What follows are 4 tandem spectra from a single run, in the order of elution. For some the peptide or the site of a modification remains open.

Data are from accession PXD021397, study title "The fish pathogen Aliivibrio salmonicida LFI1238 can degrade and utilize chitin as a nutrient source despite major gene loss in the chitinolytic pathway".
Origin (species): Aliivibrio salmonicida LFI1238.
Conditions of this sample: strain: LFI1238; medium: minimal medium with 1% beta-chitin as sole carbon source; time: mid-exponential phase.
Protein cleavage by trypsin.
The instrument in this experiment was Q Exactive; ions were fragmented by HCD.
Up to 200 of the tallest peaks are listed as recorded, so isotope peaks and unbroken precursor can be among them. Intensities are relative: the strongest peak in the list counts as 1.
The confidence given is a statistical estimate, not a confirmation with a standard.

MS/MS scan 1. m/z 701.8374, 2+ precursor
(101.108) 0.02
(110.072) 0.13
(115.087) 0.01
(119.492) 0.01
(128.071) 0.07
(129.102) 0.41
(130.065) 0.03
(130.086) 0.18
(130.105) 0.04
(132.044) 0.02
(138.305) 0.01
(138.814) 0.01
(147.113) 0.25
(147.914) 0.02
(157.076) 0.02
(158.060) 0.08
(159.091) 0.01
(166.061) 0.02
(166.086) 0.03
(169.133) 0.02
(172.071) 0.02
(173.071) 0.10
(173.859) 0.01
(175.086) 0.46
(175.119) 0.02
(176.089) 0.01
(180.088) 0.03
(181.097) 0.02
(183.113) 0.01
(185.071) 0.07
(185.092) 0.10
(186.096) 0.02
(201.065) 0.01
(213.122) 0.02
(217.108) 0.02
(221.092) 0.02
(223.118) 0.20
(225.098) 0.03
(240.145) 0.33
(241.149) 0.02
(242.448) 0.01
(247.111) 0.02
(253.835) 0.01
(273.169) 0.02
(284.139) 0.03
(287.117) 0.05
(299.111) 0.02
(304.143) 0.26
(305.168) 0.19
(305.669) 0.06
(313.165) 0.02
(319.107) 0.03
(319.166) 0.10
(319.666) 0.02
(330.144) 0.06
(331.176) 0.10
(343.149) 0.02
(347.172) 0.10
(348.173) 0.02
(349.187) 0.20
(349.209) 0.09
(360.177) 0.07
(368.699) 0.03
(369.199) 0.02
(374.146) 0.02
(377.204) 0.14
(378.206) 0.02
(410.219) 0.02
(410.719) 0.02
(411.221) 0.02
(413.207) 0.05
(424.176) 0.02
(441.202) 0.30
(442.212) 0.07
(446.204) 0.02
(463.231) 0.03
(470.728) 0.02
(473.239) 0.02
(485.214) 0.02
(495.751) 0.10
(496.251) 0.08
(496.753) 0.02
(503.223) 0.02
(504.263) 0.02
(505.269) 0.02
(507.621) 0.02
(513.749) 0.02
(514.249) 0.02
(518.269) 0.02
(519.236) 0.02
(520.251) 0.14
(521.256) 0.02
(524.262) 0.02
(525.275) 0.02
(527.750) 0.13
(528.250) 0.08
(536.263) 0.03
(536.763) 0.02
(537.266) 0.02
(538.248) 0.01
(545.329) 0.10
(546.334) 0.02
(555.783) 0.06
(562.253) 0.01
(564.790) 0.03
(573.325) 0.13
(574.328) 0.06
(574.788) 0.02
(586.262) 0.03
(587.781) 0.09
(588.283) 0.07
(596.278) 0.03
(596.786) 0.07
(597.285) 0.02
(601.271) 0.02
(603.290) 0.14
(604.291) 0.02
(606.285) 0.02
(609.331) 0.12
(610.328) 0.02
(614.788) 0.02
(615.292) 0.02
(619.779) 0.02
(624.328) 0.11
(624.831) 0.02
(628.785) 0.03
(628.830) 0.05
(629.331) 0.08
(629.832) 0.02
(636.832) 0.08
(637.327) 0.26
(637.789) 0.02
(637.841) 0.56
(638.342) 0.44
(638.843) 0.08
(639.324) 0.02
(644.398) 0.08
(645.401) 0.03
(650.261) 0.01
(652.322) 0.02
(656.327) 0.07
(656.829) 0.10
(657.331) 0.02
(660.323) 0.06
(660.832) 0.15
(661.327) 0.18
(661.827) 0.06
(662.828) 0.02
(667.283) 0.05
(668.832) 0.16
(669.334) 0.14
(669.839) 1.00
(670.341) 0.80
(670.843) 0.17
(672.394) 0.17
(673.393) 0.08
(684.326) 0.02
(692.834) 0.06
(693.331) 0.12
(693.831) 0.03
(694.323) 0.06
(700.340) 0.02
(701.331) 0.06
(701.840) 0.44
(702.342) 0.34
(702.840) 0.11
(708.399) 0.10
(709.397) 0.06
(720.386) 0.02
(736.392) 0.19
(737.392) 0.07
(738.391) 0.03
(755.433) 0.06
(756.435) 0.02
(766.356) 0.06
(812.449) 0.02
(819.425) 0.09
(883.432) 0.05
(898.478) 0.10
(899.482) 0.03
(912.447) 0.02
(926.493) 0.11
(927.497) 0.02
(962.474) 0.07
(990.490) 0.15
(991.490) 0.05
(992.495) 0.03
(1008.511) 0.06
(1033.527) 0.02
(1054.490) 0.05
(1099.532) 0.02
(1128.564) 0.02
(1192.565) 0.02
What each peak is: 101.108: imm. K, 110.072: imm. H, 129.102: y1-18, 130.086: y1-17, 130.105: y1-18 M+1, 147.113: y1, 159.091: imm. W, 240.145: b2-64, 241.149: b2-64 M+1, 287.117: b2-17, 304.143: b2, 319.166: b5^2, 319.666: b5^2 M+1, 347.172: y2-18, 348.173: y2-18 M+1, 368.699: b6^2, 369.199: b6^2 M+1, 377.204: b3-64, 378.206: b3-64 M+1, 413.207: a3, 424.176: b3-17, 441.202: b3, 573.325: b5-64, 574.328: b5-64 M+1, 609.331: a5, 619.779: b10-18^2, 628.785: b10^2, 637.327: b5, 650.261: y5-17, 667.283: y5, 669.839: precursor-64^2, 670.341: precursor-64^2 M+1, 670.843: precursor-64^2 M+2, 672.394: b6-64, 673.393: b6-64 M+1, 692.834: precursor-18^2, 693.331: precursor-17^2, 693.831: precursor-17^2 M+1, 701.840: precursor^2, 702.342: precursor^2 M+1, 702.840: precursor^2 M+2, 708.399: a6, 709.397: a6 M+1, 736.392: b6, 737.392: b6 M+1, 738.391: b6 M+2, 766.356: y6, 962.474: y8, 1099.532: y9, 1192.565: b10-64
Peptide matches:
1. M(ox)RHPVVMGNW(diox)K [0.80]
2. M(ox)RHPVVM(diox)GNWK [0.10]
The peaks do not settle the modification site.
Source protein: Triosephosphate isomerase (tpiA, B6EPI8)
Location: 1-11

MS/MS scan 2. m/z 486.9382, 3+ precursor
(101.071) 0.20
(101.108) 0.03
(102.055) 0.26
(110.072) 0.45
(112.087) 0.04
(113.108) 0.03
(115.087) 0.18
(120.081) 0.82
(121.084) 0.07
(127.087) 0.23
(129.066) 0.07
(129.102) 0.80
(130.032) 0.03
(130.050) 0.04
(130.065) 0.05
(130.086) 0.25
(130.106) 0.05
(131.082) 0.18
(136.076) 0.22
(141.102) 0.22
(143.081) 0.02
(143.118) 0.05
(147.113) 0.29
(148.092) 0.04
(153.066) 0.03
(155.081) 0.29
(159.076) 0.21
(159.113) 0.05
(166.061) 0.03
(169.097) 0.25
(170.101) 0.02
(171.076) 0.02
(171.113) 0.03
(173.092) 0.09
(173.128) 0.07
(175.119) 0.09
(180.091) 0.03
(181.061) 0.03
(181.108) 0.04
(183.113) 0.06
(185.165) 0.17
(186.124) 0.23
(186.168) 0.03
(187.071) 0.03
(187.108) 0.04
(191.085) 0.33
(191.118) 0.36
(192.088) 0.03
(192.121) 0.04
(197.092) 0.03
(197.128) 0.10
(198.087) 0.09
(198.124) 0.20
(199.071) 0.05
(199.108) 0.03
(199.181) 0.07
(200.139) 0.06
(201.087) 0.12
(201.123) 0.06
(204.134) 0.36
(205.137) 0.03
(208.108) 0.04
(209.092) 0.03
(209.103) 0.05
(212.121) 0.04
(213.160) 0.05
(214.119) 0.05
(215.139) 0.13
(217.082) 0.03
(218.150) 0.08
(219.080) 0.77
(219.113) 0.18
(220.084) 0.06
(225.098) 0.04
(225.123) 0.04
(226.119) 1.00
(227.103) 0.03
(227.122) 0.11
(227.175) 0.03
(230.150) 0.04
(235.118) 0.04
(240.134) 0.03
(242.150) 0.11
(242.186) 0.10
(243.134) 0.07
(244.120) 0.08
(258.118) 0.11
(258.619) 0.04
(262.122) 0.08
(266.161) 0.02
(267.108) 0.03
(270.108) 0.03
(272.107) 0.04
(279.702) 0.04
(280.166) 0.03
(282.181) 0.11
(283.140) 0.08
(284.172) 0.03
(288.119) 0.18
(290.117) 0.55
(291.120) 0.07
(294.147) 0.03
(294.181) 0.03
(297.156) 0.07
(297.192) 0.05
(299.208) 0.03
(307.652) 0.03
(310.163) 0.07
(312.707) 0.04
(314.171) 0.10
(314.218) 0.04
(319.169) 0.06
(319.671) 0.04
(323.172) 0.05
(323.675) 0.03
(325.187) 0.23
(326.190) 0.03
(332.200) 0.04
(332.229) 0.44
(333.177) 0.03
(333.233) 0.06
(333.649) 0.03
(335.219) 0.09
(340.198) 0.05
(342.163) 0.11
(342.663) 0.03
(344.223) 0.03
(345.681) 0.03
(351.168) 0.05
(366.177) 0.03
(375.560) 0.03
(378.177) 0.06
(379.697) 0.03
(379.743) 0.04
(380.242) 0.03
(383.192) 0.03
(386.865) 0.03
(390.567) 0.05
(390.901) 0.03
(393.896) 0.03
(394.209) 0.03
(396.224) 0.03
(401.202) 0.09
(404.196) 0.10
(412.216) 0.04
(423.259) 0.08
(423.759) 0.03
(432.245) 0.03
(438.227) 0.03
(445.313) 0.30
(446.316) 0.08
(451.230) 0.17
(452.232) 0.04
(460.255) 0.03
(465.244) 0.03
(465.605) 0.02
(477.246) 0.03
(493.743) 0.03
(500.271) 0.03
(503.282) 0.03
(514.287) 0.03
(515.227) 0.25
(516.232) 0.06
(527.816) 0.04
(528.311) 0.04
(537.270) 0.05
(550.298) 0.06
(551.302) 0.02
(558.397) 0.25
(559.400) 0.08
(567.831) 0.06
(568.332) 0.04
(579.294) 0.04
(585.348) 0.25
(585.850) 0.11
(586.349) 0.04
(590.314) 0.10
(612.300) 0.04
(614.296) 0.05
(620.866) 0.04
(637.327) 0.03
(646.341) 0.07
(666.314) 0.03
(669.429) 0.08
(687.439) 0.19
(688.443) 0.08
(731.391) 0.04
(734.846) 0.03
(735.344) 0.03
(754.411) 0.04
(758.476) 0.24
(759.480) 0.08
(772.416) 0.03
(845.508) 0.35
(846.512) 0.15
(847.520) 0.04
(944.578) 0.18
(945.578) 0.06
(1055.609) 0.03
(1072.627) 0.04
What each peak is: 101.071: imm. Q, 101.108: imm. K, 102.055: imm. E, 129.102: y1-18, 130.086: y1-17, 147.113: y1, 155.081: b2-64, 191.085: a2, 192.088: a2 M+1, 219.080: b2, 220.084: b2 M+1, 226.119: b3-64, 227.122: b3-64 M+1, 240.134: int. AAP, 262.122: a3, 270.108: int. SAE-18, 272.107: b3-18, 279.702: y4^2, 288.119: int. SAE, 290.117: b3, 291.120: b3 M+1, 297.156: int. APQ, 314.171: int. AEI, 314.218: y2-18, 323.172: b4-64, 325.187: int. PQV, 326.190: int. PQV M+1, 332.229: y2, 333.233: y2 M+1, 335.219: y5-18^2, 344.223: y5^2, 379.743: y6^2, 380.242: y6^2 M+1, 390.567: y10^3, 390.901: y10^3 M+1, 396.224: int. APQV, 401.202: int. SAEI, 412.216: int. PQVS, 423.259: y7^2, 423.759: y7^2 M+1, 445.313: y3, 446.316: y3 M+1, 451.230: b5-64, 452.232: b5-64 M+1, 465.605: precursor-64^3, 515.227: b5, 516.232: b5 M+1, 527.816: y9-18^2, 528.311: y9-17^2, 550.298: b6-64, 551.302: b6-64 M+1, 558.397: y4, 559.400: y4 M+1, 585.348: y10^2, 585.850: y10^2 M+1, 586.349: y10^2 M+2, 612.300: int. PQVSAE, 614.296: b6, 620.866: y11^2, 637.327: b7-64, 669.429: y5-18, 687.439: y5, 688.443: y5 M+1, 758.476: y6, 759.480: y6 M+1, 845.508: y7, 846.512: y7 M+1, 847.520: y7 M+2, 944.578: y8, 945.578: y8 M+1, 1055.609: y9-17, 1072.627: y9
Peptide matches:
1. M(ox)AAPQVSAEILK(cam)K [0.75]

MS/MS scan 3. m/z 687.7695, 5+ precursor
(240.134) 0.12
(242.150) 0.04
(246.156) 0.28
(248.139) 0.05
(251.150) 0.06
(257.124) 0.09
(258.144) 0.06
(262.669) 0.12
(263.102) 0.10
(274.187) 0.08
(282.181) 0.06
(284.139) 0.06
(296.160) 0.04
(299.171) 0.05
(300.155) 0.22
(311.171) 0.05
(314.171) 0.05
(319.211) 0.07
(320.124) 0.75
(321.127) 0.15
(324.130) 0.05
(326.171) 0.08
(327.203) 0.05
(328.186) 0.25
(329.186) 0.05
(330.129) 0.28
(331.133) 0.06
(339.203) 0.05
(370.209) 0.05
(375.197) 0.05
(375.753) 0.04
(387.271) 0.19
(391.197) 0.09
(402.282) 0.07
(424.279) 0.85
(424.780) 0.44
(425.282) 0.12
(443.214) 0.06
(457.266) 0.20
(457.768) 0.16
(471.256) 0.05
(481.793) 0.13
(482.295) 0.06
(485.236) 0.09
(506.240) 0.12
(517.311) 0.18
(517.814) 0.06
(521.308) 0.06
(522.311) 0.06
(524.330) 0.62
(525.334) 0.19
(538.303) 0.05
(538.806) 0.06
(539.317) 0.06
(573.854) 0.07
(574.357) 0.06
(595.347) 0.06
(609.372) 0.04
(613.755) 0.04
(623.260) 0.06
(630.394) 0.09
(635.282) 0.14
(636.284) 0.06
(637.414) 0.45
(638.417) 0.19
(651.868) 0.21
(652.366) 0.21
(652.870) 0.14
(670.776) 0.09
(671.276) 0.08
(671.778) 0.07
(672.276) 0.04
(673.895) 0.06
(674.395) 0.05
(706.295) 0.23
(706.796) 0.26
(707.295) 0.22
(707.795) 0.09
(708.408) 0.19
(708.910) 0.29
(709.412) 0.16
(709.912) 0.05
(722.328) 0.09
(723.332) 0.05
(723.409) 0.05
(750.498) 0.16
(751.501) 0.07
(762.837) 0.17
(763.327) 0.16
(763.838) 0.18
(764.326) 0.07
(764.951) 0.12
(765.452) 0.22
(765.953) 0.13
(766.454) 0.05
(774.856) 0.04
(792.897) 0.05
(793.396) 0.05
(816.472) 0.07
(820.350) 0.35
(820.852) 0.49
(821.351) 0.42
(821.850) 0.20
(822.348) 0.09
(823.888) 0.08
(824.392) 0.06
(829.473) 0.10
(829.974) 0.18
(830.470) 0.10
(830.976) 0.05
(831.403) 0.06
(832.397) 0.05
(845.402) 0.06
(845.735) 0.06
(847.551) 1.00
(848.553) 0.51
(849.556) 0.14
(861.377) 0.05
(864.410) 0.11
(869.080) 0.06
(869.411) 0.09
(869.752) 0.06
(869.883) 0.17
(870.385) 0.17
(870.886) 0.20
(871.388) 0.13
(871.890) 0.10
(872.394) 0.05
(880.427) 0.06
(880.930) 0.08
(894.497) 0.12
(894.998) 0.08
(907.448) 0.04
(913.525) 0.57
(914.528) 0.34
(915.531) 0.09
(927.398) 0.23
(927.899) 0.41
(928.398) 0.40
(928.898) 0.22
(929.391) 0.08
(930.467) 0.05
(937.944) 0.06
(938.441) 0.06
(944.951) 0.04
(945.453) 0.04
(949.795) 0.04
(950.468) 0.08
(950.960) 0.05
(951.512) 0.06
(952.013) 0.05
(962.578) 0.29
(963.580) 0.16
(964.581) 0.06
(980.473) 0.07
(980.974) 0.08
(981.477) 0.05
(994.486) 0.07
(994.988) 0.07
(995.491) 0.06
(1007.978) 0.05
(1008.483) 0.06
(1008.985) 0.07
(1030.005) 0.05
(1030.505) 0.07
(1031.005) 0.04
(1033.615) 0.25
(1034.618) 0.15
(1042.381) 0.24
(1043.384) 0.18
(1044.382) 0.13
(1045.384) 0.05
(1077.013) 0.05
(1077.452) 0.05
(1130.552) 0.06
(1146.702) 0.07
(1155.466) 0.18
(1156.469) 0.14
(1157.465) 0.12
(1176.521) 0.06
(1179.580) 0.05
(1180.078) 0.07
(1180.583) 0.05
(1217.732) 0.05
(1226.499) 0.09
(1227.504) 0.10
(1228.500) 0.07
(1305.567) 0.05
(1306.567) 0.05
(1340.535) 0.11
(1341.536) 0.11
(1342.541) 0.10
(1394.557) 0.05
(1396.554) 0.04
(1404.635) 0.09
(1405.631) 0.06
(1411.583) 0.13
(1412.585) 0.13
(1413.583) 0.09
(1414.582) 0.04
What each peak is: 262.669: y4^2, 274.187: y2, 296.160: int. EAL-18, 300.155: int. VEA, 314.171: int. EAL, 319.211: y5^2, 326.171: int. DPL, 327.203: int. NLV, 328.186: b3, 375.753: y6^2, 387.271: y3, 424.279: y7^2, 424.780: y7^2 M+1, 425.282: y7^2 M+2, 471.256: int. LDKN, 481.793: y8^2, 482.295: y8^2 M+1, 517.311: y9^2, 517.814: y9^2 M+1, 524.330: y4, 525.334: y4 M+1, 573.854: y10^2, 574.357: y10^2 M+1, 609.372: y11^2, 637.414: y5, 638.417: y5 M+1, 673.895: y12^2, 674.395: y12^2 M+1, 750.498: y6, 751.501: y6 M+1, 847.551: y7, 848.553: y7 M+1, 849.556: y7 M+2, 880.930: b15^2, 930.467: b8, 937.944: b16^2, 938.441: b16^2 M+1, 962.578: y8, 963.580: y8 M+1, 964.581: y8 M+2, 994.486: b17^2, 994.988: b17^2 M+1, 995.491: b17^2 M+2, 1033.615: y9, 1034.618: y9 M+1, 1146.702: y10, 1217.732: y11, 1404.635: b12, 1405.631: b12 M+1
Peptide matches:
1. DIVLEM(ox)RGEETDLDKNLVEALADPLIHLVR as its M+2 isotope [0.99]
Matched intensity: 32%
Source protein: Chemotaxis protein CheA (cheA, B6EJB7)
Location: 421-450

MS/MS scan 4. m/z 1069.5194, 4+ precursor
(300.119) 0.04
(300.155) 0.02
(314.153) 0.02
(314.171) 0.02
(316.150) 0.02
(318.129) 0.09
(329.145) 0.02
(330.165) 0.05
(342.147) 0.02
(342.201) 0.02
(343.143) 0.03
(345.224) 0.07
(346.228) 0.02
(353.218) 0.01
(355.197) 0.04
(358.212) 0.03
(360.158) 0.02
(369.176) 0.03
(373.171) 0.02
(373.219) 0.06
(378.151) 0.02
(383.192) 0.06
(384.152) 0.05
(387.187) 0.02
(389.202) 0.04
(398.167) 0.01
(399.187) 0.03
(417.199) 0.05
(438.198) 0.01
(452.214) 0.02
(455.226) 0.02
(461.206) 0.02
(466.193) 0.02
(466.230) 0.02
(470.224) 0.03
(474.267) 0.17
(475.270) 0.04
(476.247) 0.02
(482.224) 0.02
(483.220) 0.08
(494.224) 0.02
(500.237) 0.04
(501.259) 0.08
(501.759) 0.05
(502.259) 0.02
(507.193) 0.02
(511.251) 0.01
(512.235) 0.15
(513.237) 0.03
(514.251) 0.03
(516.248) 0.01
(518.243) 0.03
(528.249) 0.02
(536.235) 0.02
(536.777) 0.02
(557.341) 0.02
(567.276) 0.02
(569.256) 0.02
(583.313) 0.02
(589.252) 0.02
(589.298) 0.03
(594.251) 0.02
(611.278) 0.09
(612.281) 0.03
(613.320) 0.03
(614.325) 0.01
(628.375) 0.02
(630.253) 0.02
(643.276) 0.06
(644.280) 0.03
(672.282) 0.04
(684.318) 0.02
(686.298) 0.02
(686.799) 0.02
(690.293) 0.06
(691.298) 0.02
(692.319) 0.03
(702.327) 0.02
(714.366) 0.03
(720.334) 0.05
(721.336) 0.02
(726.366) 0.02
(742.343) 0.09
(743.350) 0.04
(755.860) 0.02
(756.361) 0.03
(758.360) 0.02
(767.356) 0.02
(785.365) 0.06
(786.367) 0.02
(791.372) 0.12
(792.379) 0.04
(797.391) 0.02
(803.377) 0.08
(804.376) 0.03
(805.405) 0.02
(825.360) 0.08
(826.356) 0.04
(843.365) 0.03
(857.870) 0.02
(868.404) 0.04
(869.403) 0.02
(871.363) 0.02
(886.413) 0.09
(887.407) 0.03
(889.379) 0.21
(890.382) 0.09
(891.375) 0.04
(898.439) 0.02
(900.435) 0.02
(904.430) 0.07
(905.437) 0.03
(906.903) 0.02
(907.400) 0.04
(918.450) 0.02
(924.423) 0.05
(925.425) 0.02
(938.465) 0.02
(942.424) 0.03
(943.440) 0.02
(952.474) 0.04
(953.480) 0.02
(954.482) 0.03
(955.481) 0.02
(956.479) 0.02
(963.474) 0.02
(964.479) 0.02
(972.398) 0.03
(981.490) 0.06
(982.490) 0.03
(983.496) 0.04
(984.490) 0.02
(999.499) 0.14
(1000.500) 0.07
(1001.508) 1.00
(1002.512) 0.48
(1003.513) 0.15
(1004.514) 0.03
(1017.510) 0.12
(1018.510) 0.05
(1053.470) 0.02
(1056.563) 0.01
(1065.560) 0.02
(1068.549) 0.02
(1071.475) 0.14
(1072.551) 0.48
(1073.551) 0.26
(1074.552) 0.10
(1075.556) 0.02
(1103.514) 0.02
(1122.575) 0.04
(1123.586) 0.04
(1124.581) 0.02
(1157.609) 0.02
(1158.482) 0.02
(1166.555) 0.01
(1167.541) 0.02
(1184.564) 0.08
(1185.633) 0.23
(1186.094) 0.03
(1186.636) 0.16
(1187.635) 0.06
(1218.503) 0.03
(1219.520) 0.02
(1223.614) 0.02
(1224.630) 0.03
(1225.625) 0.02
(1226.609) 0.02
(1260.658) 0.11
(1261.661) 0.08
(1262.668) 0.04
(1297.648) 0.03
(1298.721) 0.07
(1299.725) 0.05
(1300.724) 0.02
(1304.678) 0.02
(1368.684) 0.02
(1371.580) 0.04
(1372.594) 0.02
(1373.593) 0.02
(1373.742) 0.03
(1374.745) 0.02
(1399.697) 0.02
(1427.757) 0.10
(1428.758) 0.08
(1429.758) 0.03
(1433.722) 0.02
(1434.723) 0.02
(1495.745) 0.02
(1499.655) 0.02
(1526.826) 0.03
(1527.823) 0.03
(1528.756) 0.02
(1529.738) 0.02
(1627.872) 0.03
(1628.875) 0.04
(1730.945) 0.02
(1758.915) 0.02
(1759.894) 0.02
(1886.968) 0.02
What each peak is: 300.119: b3-18, 300.155: int. EGL, 316.150: int. TDV, 318.129: b3, 329.145: int. DNV, 330.165: int. DIT, 342.147: int. VEM-18, 342.201: int. VEL, 345.224: y3, 346.228: y3 M+1, 353.218: int. APIA, 360.158: int. VEM, 373.171: int. DVTG, 378.151: int. MVM(ox), 383.192: int. PEGV, 384.152: int. PGDN, 387.187: y7-18^2, 389.202: a4, 399.187: b4-18, 417.199: b4, 461.206: int. MTVE, 474.267: y4, 475.270: y4 M+1, 483.220: int. PGDNV, 500.237: b5-18, 501.259: y9^2, 501.759: y9^2 M+1, 502.259: y9^2 M+2, 507.193: int. EMVM(ox), 512.235: int. PEGVE, 513.237: int. PEGVE M+1, 518.243: b5, 528.249: int. PIAMD, 536.777: y10^2, 589.298: y5, 611.278: int. PGDNVQ, 612.281: int. PGDNVQ M+1, 643.276: int. PEGVEM, 644.280: int. PEGVEM M+1, 672.282: b7-18, 690.293: b7, 691.298: b7 M+1, 702.327: y6-18, 720.334: y6, 721.336: y6 M+1, 785.365: b8-18, 786.367: b8-18 M+1, 791.372: y7, 792.379: y7 M+1, 803.377: b8, 804.376: b8 M+1, 886.413: b9-18, 904.430: b9, 905.437: b9 M+1, 983.496: y9-18, 999.499: b10-18, 1000.500: b10-18 M+1, 1001.508: y9, 1002.512: y9 M+1, 1003.513: y9 M+2, 1004.514: y9 M+3, 1017.510: b10, 1018.510: b10 M+1, 1072.551: y10, 1073.551: y10 M+1, 1074.552: y10 M+2, 1075.556: y10 M+3, 1185.633: y11, 1186.636: y11 M+1, 1187.635: y11 M+2, 1298.721: y12, 1299.725: y12 M+1, 1300.724: y12 M+2, 1399.697: b14, 1427.757: y13, 1428.758: y13 M+1, 1429.758: y13 M+2, 1526.826: y14, 1527.823: y14 M+1, 1627.872: y15, 1628.875: y15 M+1, 1758.915: y16, 1886.968: y17
Peptide matches:
1. TTDVTGDITLPEGVEMVM(ox)PGDNVQMTVELIAPIAMDEGLR as its M+1 isotope [0.40]
2. TTDVTGDITLPEGVEM(ox)VMPGDNVQMTVELIAPIAMDEGLR as its M+1 isotope [0.40]
3. TTDVTGDITLPEGVEM(ox)VMPGDN(deam)VQMTVELIAPIAMDEGLR [0.10]
4. TTDVTGDITLPEGVEMVMPGDNVQM(ox)TVELIAPIAMDEGLR as its M+1 isotope [0.05]
Source protein: Elongation factor Tu (tuf, B6ENS0)
Location: 335-374